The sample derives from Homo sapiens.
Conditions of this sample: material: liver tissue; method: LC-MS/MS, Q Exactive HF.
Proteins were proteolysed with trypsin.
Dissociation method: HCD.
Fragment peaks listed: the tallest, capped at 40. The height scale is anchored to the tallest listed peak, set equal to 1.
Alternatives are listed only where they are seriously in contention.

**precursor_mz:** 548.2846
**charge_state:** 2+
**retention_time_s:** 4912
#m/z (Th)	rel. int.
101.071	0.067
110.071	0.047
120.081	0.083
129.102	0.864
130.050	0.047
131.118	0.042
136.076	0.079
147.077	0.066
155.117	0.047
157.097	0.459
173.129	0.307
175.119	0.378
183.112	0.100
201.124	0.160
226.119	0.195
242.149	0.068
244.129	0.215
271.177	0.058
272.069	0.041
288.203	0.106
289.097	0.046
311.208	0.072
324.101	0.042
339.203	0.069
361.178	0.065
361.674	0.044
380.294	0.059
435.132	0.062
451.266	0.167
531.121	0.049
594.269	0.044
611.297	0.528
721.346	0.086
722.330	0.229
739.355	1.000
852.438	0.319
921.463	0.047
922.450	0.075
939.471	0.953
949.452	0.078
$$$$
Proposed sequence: [+43.0058]-LSIQC[+57.0215]YLR, 99%
Precursor error: +0.3 ppm; Matched intensity: 88%; Bonds covered: 7 of 7; Source protein: Hydroxymethylglutaryl-CoA synthase, mitochondrial (HMGCS2, P54868); Protein positions: 257-264; Measured neutral mass: 1094.555 Da; Stretches of unproven order: none
Assigned peaks: y5 739.355, y7 939.471, a1 129.102, y4 611.297, b1 157.097, y1 175.119, y6 852.438, int(SI-28) 173.129, y5-17 722.330, b2 244.129, b2-18 226.119, y3 451.266, int(SI) 201.124, y2 288.203, int(SI-18) 183.112, imm Y 136.076, y7-17 922.450, b3-18 339.203, int(IQ) 242.149, imm Q 101.071, y2-17 271.177, int(QC[+57.0215]) 289.097, y4-17 594.269, int(C[+57.0215]Y) 324.101